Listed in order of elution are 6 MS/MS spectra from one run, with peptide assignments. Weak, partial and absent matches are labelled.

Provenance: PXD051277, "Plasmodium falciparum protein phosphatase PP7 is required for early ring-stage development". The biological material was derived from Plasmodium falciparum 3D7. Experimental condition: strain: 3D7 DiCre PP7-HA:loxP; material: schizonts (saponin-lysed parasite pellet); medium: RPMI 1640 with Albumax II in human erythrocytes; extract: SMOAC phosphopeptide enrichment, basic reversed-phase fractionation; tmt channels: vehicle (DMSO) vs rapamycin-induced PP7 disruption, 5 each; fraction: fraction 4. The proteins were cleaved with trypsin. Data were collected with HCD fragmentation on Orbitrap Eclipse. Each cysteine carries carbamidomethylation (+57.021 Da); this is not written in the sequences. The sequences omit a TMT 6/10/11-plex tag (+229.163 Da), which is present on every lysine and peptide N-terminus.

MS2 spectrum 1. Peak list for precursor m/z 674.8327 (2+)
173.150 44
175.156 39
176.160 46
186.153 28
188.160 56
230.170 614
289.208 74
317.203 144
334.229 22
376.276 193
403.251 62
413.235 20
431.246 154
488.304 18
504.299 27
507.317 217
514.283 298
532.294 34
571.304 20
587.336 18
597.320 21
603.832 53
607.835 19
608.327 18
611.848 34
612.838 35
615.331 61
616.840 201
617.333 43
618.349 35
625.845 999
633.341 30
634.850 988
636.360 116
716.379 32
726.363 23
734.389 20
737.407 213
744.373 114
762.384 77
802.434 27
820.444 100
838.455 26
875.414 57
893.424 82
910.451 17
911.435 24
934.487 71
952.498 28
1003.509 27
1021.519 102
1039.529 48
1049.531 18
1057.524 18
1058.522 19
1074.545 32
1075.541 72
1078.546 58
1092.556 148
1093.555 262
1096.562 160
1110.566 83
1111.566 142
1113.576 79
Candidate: SNT[+79.9663]TEMK
Conf.: 80%
Competing matches: SNTT[+79.9663]EMK, probability 20%
Matched peaks (first sequence):
173.150 44 n/a
175.156 39 n/a
176.160 46 n/a
186.153 28 n/a
188.160 56 n/a
230.170 614 whole tag
289.208 74 a1
317.203 144 b1
334.229 22 n/a
376.276 193 y1
403.251 62 a2
413.235 20 b2-H2O
431.246 154 b2
488.304 18 n/a
504.299 27 n/a
507.317 217 y2
514.283 298 b3-H3PO4
532.294 34 n/a
571.304 20 n/a
587.336 18 n/a
597.320 21 n/a
603.832 53 n/a
607.835 19 n/a
608.327 18 n/a
611.848 34 n/a
612.838 35 n/a
615.331 61 b4-H3PO4
616.840 201 n/a
617.333 43 n/a
618.349 35 y3-H2O
625.845 999 p-H3PO4^2+
633.341 30 n/a
634.850 988 n/a
636.360 116 y3
716.379 32 n/a
726.363 23 n/a
734.389 20 n/a
737.407 213 y4
744.373 114 b5-H3PO4
762.384 77 n/a
802.434 27 n/a
820.444 100 y5-H3PO4
838.455 26 n/a
875.414 57 b6-H3PO4
893.424 82 n/a
910.451 17 n/a
911.435 24 n/a
934.487 71 y6-H3PO4
952.498 28 n/a
1003.509 27 n/a
1021.519 102 n/a
1039.529 48 n/a
1049.531 18 n/a
1057.524 18 n/a
1058.522 19 n/a
1074.545 32 n/a
1075.541 72 n/a
1078.546 58 n/a
1092.556 148 n/a
1093.555 262 n/a
1096.562 160 n/a
1110.566 83 n/a
1111.566 142 n/a
1113.576 79 n/a

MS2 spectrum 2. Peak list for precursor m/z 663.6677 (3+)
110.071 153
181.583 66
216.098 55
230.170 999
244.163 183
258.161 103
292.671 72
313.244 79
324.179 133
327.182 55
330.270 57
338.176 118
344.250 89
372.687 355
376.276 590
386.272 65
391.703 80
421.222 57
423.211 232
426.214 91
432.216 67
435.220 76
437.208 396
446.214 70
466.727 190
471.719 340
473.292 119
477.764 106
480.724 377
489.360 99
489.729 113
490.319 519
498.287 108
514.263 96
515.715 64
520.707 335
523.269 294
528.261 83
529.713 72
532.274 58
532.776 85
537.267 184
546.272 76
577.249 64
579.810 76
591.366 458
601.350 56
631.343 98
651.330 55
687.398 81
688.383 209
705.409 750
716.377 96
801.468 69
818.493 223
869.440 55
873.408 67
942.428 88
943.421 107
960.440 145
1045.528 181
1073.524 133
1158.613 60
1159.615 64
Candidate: RECS[+79.9663]ESLINTNK
Conf.: 95%
Modifications: phosphorylation on S4; Calculated mass: 1987.9804 Da; Bond coverage: 9 of 11; Order not fixed by the main ion series: S4-S6
Matched peaks:
110.071 153 n/a
181.583 66 n/a
216.098 55 internal NT
230.170 999 whole tag
244.163 183 n/a
258.161 103 b2^2+
292.671 72 n/a
313.244 79 n/a
324.179 133 n/a
327.182 55 n/a
330.270 57 n/a
338.176 118 b3^2+
344.250 89 n/a
372.687 355 b4-H3PO4^2+
376.276 590 y1
386.272 65 b1
391.703 80 n/a
421.222 57 n/a
423.211 232 n/a
426.214 91 n/a
432.216 67 n/a
435.220 76 n/a
437.208 396 b5-H3PO4^2+
446.214 70 n/a
466.727 190 n/a
471.719 340 n/a
473.292 119 y2-NH3
477.764 106 n/a
480.724 377 b6-H3PO4^2+
489.360 99 n/a
489.729 113 n/a
490.319 519 y2
498.287 108 b2-NH3
514.263 96 n/a
515.715 64 n/a
520.707 335 b6-H2O^2+
523.269 294 n/a
528.261 83 n/a
529.713 72 b6^2+
532.274 58 n/a
532.776 85 n/a
537.267 184 b7-H3PO4^2+
546.272 76 n/a
577.249 64 b7-H2O^2+
579.810 76 n/a
591.366 458 y3
601.350 56 n/a
631.343 98 n/a
651.330 55 n/a
687.398 81 y4-H2O
688.383 209 y4-NH3
705.409 750 y4
716.377 96 n/a
801.468 69 y5-NH3
818.493 223 y5
869.440 55 n/a
873.408 67 b5-H3PO4
942.428 88 n/a
943.421 107 n/a
960.440 145 b6-H3PO4
1045.528 181 n/a
1073.524 133 b7-H3PO4
1158.613 60 n/a
1159.615 64 n/a

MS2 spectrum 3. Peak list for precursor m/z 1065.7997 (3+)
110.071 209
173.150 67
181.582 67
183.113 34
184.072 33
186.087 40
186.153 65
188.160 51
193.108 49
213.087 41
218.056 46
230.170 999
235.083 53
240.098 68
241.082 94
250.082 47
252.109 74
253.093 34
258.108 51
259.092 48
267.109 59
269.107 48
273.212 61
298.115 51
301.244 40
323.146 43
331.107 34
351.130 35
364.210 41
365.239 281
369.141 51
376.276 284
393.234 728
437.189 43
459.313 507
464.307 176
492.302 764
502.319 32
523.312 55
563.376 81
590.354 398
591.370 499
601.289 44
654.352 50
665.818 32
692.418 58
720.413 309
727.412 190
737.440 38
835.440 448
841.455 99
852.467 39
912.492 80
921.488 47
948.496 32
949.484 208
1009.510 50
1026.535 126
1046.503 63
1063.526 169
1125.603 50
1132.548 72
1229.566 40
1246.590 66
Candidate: YVVEDNNS[+79.9663]NM[+15.9949]EEEQVNANHMM[+15.9949]K
Conf.: 85%
Competing matches: YVVEDNNS[+79.9663]NMEEEQVNANHM[+15.9949]M[+15.9949]K, probability 10%
Modifications: phosphorylation on S8, oxidation on M10 and oxidation on M21; Calculated mass: 3194.3762 Da; Bond coverage: 10 of 21; Order not fixed by the main ion series: S8-H19
Matched peaks (first sequence):
110.071 209 H immonium
173.150 67 n/a
181.582 67 n/a
183.113 34 n/a
184.072 33 n/a
186.087 40 internal NA
186.153 65 n/a
188.160 51 n/a
193.108 49 n/a
213.087 41 n/a
218.056 46 n/a
230.170 999 whole tag
235.083 53 n/a
240.098 68 internal EQ-H2O
241.082 94 internal EE-H2O
250.082 47 n/a
252.109 74 internal NH
253.093 34 n/a
258.108 51 internal EQ
259.092 48 internal EE
267.109 59 n/a
269.107 48 internal HM
273.212 61 n/a
298.115 51 n/a
301.244 40 n/a
323.146 43 internal ANH
331.107 34 n/a
351.130 35 n/a
364.210 41 n/a
365.239 281 a1
369.141 51 n/a
376.276 284 y1
393.234 728 b1
437.189 43 internal NANH
459.313 507 y2-CH4SO
464.307 176 a2
492.302 764 b2
502.319 32 n/a
523.312 55 y2
563.376 81 a3
590.354 398 y3-CH4SO
591.370 499 b3
601.289 44 n/a
654.352 50 y3
665.818 32 n/a
692.418 58 a4
720.413 309 b4
727.412 190 y4-CH4SO
737.440 38 n/a
835.440 448 b5
841.455 99 y5-CH4SO
852.467 39 n/a
912.492 80 y6-CH4SO
921.488 47 a6
948.496 32 n/a
949.484 208 b6
1009.510 50 n/a
1026.535 126 y7-CH4SO
1046.503 63 b7-NH3
1063.526 169 b7
1125.603 50 y8-CH4SO
1132.548 72 b8-H3PO4
1229.566 40 n/a
1246.590 66 b9-H3PO4

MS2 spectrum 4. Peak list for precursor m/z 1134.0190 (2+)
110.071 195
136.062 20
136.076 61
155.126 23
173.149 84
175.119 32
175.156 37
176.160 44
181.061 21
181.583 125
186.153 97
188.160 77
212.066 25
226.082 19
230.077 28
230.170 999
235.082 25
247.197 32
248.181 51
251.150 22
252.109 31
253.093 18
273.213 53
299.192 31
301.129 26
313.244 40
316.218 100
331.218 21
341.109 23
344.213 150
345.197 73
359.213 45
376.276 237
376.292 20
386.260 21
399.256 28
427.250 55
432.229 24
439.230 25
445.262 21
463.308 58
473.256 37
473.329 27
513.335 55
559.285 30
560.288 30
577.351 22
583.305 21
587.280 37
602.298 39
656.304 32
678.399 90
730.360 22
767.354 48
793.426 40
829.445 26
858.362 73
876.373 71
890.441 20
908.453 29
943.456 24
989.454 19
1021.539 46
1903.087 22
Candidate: NM[+15.9949]CSS[+79.9663]DIILDDTNSK
Conf.: 60%
Competing matches: NM[+15.9949]CS[+79.9663]SDIILDDTNSK, probability 35%
Matched peaks (first sequence):
110.071 195 n/a
136.062 20 n/a
136.076 61 n/a
155.126 23 n/a
173.149 84 n/a
175.119 32 n/a
175.156 37 n/a
176.160 44 n/a
181.061 21 n/a
181.583 125 n/a
186.153 97 n/a
188.160 77 n/a
212.066 25 n/a
226.082 19 n/a
230.077 28 n/a
230.170 999 whole tag
235.082 25 n/a
247.197 32 n/a
248.181 51 n/a
251.150 22 n/a
252.109 31 n/a
253.093 18 n/a
273.213 53 n/a
299.192 31 n/a
301.129 26 n/a
313.244 40 n/a
316.218 100 a1
331.218 21 n/a
341.109 23 n/a
344.213 150 b1
345.197 73 n/a
359.213 45 n/a
376.276 237 y1
376.292 20 n/a
386.260 21 n/a
399.256 28 n/a
427.250 55 b2-CH4SO
432.229 24 n/a
439.230 25 n/a
445.262 21 n/a
463.308 58 y2
473.256 37 n/a
473.329 27 n/a
513.335 55 n/a
559.285 30 n/a
560.288 30 n/a
577.351 22 y3
583.305 21 n/a
587.280 37 b3-CH4SO
602.298 39 n/a
656.304 32 n/a
678.399 90 y4
730.360 22 n/a
767.354 48 n/a
793.426 40 y5
829.445 26 n/a
858.362 73 n/a
876.373 71 n/a
890.441 20 y6-H2O
908.453 29 y6
943.456 24 n/a
989.454 19 n/a
1021.539 46 y7
1903.087 22 n/a

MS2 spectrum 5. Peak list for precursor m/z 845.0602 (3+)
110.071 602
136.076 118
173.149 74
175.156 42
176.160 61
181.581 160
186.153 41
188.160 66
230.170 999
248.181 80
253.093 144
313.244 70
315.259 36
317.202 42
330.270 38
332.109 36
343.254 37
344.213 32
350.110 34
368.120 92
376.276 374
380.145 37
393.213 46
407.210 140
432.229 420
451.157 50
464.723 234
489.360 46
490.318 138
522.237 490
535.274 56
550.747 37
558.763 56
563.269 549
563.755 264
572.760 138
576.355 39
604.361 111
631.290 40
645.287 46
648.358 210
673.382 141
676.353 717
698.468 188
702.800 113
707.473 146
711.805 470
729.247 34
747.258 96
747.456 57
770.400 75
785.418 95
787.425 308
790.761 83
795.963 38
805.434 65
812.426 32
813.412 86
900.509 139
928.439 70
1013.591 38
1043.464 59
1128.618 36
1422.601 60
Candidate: SDMIHDDTYDIINS[+79.9663]NNK
Conf.: 99%
Modifications: phosphorylation on S14; Calculated mass: 2532.1609 Da; Bond coverage: 12 of 16; Order not fixed by the main ion series: Y9-D10, I11-S14
Matched peaks:
110.071 602 H immonium
136.076 118 Y immonium
173.149 74 n/a
175.156 42 n/a
176.160 61 n/a
181.581 160 n/a
186.153 41 n/a
188.160 66 n/a
230.170 999 whole tag
248.181 80 n/a
253.093 144 internal HD
313.244 70 n/a
315.259 36 n/a
317.202 42 b1
330.270 38 n/a
332.109 36 internal DDT
343.254 37 n/a
344.213 32 n/a
350.110 34 n/a
368.120 92 internal HDD
376.276 374 y1
380.145 37 internal DTY
393.213 46 n/a
407.210 140 b5^2+
432.229 420 b2
451.157 50 n/a
464.723 234 b6^2+
489.360 46 n/a
490.318 138 y2
522.237 490 b7^2+
535.274 56 a3
550.747 37 n/a
558.763 56 n/a
563.269 549 b3
563.755 264 b8-H2O^2+
572.760 138 b8^2+
576.355 39 n/a
604.361 111 y3
631.290 40 n/a
645.287 46 b9-H2O^2+
648.358 210 a4
673.382 141 y4-H3PO4
676.353 717 b4
698.468 188 n/a
702.800 113 b10-H2O^2+
707.473 146 n/a
711.805 470 b10^2+
729.247 34 n/a
747.258 96 n/a
747.456 57 n/a
770.400 75 n/a
785.418 95 a5
787.425 308 y5-H3PO4
790.761 83 n/a
795.963 38 n/a
805.434 65 n/a
812.426 32 n/a
813.412 86 b5
900.509 139 y6-H3PO4
928.439 70 b6
1013.591 38 y7-H3PO4
1043.464 59 b7
1128.618 36 y8-H3PO4
1422.601 60 b10

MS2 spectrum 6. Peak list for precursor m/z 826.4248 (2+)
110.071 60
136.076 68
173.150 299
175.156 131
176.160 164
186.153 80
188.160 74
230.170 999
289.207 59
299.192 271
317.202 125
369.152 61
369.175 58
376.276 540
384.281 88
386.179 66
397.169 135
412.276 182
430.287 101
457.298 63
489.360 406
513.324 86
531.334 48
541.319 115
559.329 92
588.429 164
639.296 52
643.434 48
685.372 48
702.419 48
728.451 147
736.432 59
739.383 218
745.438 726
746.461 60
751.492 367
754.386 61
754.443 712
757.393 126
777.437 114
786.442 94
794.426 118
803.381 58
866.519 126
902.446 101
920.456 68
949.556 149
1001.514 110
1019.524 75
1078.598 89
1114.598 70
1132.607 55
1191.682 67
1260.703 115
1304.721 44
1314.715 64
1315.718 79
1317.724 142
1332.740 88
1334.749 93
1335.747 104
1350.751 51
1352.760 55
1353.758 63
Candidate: S[+79.9663]LEM[+15.9949]DYVLK
Conf.: 99%
Modifications: phosphorylation on S1 and oxidation on M4; Calculated mass: 1650.8346 Da; Bond coverage: 7 of 8; Order not fixed by the main ion series: L2-E3
Matched peaks:
110.071 60 n/a
136.076 68 Y immonium
173.150 299 n/a
175.156 131 n/a
176.160 164 n/a
186.153 80 n/a
188.160 74 n/a
230.170 999 whole tag
289.207 59 n/a
299.192 271 n/a
317.202 125 n/a
369.152 61 n/a
369.175 58 a1
376.276 540 y1
384.281 88 n/a
386.179 66 n/a
397.169 135 b1
412.276 182 b2-H3PO4
430.287 101 n/a
457.298 63 n/a
489.360 406 y2
513.324 86 n/a
531.334 48 n/a
541.319 115 b3-H3PO4
559.329 92 n/a
588.429 164 y3
639.296 52 b3
643.434 48 n/a
685.372 48 n/a
702.419 48 n/a
728.451 147 n/a
736.432 59 n/a
739.383 218 n/a
745.438 726 n/a
746.461 60 n/a
751.492 367 y4
754.386 61 n/a
754.443 712 n/a
757.393 126 n/a
777.437 114 p-H3PO4^2+
786.442 94 n/a
794.426 118 p-CH4SO^2+
803.381 58 b5-H3PO4
866.519 126 y5
902.446 101 n/a
920.456 68 n/a
949.556 149 y6-CH4SO
1001.514 110 n/a
1019.524 75 n/a
1078.598 89 y7-CH4SO
1114.598 70 n/a
1132.607 55 n/a
1191.682 67 y8-CH4SO
1260.703 115 n/a
1304.721 44 n/a
1314.715 64 n/a
1315.718 79 n/a
1317.724 142 n/a
1332.740 88 n/a
1334.749 93 n/a
1335.747 104 n/a
1350.751 51 n/a
1352.760 55 n/a
1353.758 63 n/a